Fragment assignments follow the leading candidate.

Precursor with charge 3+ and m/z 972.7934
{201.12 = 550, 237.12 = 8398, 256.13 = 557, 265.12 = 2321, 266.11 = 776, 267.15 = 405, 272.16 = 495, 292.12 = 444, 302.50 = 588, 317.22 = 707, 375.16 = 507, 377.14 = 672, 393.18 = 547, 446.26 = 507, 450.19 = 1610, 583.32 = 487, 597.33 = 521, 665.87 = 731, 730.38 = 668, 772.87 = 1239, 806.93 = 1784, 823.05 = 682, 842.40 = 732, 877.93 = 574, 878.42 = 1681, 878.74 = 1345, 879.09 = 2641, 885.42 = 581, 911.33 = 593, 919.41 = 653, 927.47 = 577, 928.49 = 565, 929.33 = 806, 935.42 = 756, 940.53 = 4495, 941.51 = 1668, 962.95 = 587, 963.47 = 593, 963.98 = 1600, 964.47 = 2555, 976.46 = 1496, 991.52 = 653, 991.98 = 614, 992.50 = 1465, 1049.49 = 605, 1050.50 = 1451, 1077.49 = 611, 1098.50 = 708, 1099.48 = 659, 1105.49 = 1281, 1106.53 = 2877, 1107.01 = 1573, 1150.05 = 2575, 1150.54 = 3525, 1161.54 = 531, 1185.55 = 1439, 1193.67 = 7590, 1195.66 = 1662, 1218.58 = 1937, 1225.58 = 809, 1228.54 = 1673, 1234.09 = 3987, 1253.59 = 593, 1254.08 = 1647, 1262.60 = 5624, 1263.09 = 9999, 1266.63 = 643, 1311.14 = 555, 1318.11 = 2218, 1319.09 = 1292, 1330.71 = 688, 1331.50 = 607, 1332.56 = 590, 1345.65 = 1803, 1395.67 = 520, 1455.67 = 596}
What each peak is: [(317.22, "y_3 +GLK"), (446.26, "y_4 +E"), (583.32, "y_5 +H"), (730.38, "y_6 +F"), (940.53, "y_8 +PI"), (1193.67, "y_11 +PGV"), (597.33, "y_11^2+"), (1330.71, "y_12 +H"), (665.87, "y_12^2+"), (877.93, "y_15^2+ +C[Carbamidomethyl]TY"), (927.47, "y_16^2+ +V"), (991.98, "y_17^2+ +E"), (1049.49, "y_18^2+ +D"), (1106.53, "y_19^2+ +N"), (1150.05, "y_20^2+ +S"), (1185.55, "y_21^2+ +A"), (1234.09, "y_22^2+ +P"), (1262.60, "y_23^2+ +G"), (265.12, "b_2 +TY"), (393.18, "b_3 +Q"), (450.19, "b_4 +G"), (1225.58, "y_22-NH3^2+"), (1253.59, "y_23-H2O^2+"), (1254.08, "y_23-NH3^2+"), (1318.11, "y_24-NH3^2+"), (375.16, "b_3-H2O"), (237.12, "a_2"), (256.13, "PAS internal"), (1263.09, "y_23^2+ 13C")]
Candidates:
1) TYQGPASNDEVC[Carbamidomethyl]TYHPGVPIFHEGLK (99%)
Mods: carbamidomethylation on C12
Chemical formula: C130H190N34O41S
Calculated monoisotopic mass: 2915.3548 Da
Mass error: +1.2 ppm
Explained intensity: 56%
Cleavages seen: 17 of 25
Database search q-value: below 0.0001
Protein: Cysteine and histidine-rich domain-containing protein (A0A7M6UVB2)
Precursor neutral mass: 2915.358 Da
Order not fixed by the main ion series: T1-Y2, C12-Y14, P16-V18, P19-I20, G24-K26

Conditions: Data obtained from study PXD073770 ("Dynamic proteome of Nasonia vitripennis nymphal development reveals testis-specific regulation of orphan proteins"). The sample is from Nasonia vitripennis. Enzyme used for proteolysis: trypsin. Tandem mass spectra were obtained on Q Exactive HF.